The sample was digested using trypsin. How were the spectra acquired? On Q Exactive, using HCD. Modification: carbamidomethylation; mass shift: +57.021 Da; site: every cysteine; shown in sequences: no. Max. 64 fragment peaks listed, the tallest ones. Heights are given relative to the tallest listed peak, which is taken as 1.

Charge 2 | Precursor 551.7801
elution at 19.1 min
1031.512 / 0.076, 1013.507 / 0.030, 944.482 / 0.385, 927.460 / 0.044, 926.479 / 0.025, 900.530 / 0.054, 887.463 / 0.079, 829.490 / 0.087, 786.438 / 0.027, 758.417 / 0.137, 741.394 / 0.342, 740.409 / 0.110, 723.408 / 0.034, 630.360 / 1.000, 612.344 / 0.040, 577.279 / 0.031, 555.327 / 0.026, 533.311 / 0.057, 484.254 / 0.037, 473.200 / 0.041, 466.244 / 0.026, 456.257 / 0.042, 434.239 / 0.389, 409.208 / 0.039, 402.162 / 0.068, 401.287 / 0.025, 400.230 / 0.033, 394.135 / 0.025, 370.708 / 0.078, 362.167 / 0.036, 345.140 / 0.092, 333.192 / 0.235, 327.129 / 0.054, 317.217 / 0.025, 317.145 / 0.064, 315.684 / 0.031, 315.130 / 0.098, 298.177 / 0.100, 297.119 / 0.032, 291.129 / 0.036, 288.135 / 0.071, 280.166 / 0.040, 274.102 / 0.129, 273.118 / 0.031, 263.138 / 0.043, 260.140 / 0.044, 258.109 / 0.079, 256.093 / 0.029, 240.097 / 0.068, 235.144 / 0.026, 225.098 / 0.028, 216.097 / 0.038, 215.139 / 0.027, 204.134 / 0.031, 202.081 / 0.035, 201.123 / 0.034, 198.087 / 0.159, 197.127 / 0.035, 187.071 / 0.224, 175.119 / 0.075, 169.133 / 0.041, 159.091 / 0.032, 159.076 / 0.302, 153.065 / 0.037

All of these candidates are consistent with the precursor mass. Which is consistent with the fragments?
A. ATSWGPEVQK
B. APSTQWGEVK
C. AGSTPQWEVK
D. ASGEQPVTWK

Answer D: ASGEQPVTWK.

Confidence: 99%
Peak assignments: 159.076 -> b2, 159.091 -> imm. W, 169.133 -> PV-CO internal, 187.071 -> GE internal, 197.127 -> PV internal, 198.087 -> b3-H2O, 201.123 -> VT internal, 216.097 -> b3, 240.097 -> EQ-H2O internal, 256.093 -> SGE-H2O internal, 258.109 -> EQ internal, 260.140 -> TW-CO internal, 274.102 -> SGE internal, 280.166 -> PVT-H2O internal, 288.135 -> TW internal, 297.119 -> GEQ-H2O internal, 298.177 -> PVT internal, 315.130 -> GEQ internal, 315.684 -> y5++, 317.145 -> a4, 327.129 -> b4-H2O, 333.192 -> y2, 345.140 -> b4, 370.708 -> y6-H2O++, 402.162 -> SGEQ internal, 434.239 -> y3, 473.200 -> b5, 484.254 -> PVTW internal, 533.311 -> y4, 612.344 -> y5-H2O, 630.360 -> y5, 740.409 -> y6-H2O, 741.394 -> y6-NH3, 758.417 -> y6, 887.463 -> y7, 926.479 -> y8-H2O, 927.460 -> y8-NH3, 944.482 -> y8, 1013.507 -> y9-H2O, 1031.512 -> y9